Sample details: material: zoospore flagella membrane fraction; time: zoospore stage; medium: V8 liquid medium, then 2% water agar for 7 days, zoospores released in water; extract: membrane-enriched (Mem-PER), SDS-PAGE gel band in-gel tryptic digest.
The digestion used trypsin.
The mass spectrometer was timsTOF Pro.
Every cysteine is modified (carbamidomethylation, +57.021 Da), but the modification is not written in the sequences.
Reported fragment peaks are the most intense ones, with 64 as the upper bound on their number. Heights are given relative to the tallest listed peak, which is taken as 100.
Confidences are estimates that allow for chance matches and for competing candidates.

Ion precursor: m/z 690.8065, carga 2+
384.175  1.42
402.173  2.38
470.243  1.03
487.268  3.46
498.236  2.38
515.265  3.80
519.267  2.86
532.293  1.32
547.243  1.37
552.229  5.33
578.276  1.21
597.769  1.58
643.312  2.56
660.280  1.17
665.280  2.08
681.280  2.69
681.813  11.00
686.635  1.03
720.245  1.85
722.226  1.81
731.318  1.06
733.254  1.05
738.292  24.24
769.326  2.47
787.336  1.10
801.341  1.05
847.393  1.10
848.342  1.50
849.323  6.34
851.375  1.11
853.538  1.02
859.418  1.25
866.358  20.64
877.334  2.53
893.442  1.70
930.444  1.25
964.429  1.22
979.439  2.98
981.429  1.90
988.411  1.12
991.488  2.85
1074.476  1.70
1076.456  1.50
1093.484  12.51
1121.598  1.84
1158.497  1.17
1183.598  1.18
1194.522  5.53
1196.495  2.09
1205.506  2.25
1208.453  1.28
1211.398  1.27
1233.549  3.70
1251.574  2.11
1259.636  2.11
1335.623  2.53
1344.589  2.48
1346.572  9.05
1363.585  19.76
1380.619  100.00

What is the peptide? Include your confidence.
1. WTNIQGENMCK - almost certain, 99%

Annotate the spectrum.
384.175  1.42 [b3-H2O]
402.173  2.38 [b3]
470.243  1.03 [none]
487.268  3.46 [a4]
498.236  2.38 [b4-NH3]
515.265  3.80 [b4]
519.267  2.86 [none]
532.293  1.32 [none]
547.243  1.37 [y9++]
552.229  5.33 [y4]
578.276  1.21 [none]
597.769  1.58 [y10++]
643.312  2.56 [b5]
660.280  1.17 [none]
665.280  2.08 [none]
681.280  2.69 [y5]
681.813  11.00 [prec-H2O++]
686.635  1.03 [none]
720.245  1.85 [none]
722.226  1.81 [none]
731.318  1.06 [none]
733.254  1.05 [none]
738.292  24.24 [y6]
769.326  2.47 [none]
787.336  1.10 [none]
801.341  1.05 [none]
847.393  1.10 [none]
848.342  1.50 [y7-H2O]
849.323  6.34 [y7-NH3]
851.375  1.11 [none]
853.538  1.02 [none]
859.418  1.25 [none]
866.358  20.64 [y7]
877.334  2.53 [none]
893.442  1.70 [none]
930.444  1.25 [none]
964.429  1.22 [none]
979.439  2.98 [y8]
981.429  1.90 [none]
988.411  1.12 [none]
991.488  2.85 [none]
1074.476  1.70 [b9]
1076.456  1.50 [y9-NH3]
1093.484  12.51 [y9]
1121.598  1.84 [none]
1158.497  1.17 [none]
1183.598  1.18 [none]
1194.522  5.53 [y10]
1196.495  2.09 [none]
1205.506  2.25 [none]
1208.453  1.28 [none]
1211.398  1.27 [none]
1233.549  3.70 [none]
1251.574  2.11 [none]
1259.636  2.11 [none]
1335.623  2.53 [none]
1344.589  2.48 [none]
1346.572  9.05 [none]
1363.585  19.76 [none]
1380.619  100.00 [prec]

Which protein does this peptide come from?
Ferrochelatase, mitochondrial (L914_01404, W2P2Z9), residues 80 to 90; it is shared, with other genes numbering 3.

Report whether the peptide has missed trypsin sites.
None present.

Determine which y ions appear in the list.
y4, y5, y6, y7, y8, y9 and y10.